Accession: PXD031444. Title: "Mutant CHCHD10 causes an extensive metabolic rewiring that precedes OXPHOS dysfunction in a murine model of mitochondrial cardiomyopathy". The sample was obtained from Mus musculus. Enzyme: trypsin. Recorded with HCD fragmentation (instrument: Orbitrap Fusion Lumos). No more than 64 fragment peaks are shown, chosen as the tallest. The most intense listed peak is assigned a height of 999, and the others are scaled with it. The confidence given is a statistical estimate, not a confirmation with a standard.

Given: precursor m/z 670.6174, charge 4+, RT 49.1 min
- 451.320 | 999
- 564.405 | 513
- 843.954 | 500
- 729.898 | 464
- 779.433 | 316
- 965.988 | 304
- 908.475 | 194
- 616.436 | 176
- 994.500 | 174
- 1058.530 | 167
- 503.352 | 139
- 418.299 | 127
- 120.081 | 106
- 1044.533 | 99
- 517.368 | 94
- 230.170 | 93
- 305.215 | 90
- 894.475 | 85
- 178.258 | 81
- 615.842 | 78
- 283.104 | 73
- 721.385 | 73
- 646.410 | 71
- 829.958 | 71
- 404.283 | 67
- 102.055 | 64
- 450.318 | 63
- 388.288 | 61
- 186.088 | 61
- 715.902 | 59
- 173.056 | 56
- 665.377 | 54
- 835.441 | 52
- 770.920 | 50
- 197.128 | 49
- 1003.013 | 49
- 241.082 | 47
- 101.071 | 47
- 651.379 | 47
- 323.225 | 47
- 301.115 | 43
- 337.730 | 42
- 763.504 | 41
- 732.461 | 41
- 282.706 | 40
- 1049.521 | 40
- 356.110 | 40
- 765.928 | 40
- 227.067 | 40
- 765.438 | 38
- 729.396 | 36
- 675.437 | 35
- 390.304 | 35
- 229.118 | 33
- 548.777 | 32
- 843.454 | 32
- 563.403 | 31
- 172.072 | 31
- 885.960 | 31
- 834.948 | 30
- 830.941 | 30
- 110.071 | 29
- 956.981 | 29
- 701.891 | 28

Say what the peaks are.
| m/z | ion |
|---|---|
| 451.320 | y1 +K[TMTpro] |
| 564.405 | y2 +L |
| 282.706 | y2++ |
| 418.299 | b1 +[TMTpro]-I |
| 517.368 | b2 +V |
| 646.410 | b3 +E |
| 615.842 | b8++ |
| 665.377 | b9++ +V |
| 729.898 | b10++ +E |
| 779.433 | b11++ +V |
| 843.954 | b12++ +E |
| 908.475 | b13++ +E |
| 965.988 | b14++ +D |
| 994.500 | b15++ +G |
| 1058.530 | b16++ +Q |
| 675.437 | y3-NH3 |
| 732.461 | y4-NH3 |
| 721.385 | b10-NH3++ |
| 770.920 | b11-NH3++ |
| 834.948 | b12-H2O++ |
| 835.441 | b12-NH3++ |
| 956.981 | b14-H2O++ |
| 1049.521 | b16-H2O++ |
| 390.304 | a1 |
| 172.072 | internal NG |
| 173.056 | internal DG |
| 186.088 | internal GQ |
| 229.118 | internal VE |
| 283.104 | internal ENG-H2O |
| 301.115 | internal ENG |
| 101.071 | imm Q |
| 102.055 | imm E |
| 305.215 | intact tag |

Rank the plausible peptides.
[TMTpro]-IVENGQERVEVEEDGQLK[TMTpro]
Certainty: 99%

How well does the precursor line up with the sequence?
By calculation the m/z is 670.6166, which means an error of +1.2 ppm.

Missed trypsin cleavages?
1 (after R8).